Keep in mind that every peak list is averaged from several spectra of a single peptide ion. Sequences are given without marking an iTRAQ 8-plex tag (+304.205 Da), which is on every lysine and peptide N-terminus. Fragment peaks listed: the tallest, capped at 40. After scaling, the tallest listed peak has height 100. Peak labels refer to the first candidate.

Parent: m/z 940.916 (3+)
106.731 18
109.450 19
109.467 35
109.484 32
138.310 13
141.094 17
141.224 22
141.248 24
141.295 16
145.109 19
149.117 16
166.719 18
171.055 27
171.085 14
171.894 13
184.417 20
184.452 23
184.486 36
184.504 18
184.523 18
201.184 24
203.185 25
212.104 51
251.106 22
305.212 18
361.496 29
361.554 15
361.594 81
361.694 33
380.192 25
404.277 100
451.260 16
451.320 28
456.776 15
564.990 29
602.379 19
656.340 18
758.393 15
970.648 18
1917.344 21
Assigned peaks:
y1: 451.320
y3: 970.648
b1: 404.277
b3: 602.379
cleaved tag: 305.212
Proposed sequence: VPTPNVSVVDLVVQVSKK
Reliability: 0.60
Lower-ranked matches: something else 0.40

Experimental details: The specimen is from Arabidopsis thaliana. Method used for fragmentation: HCD.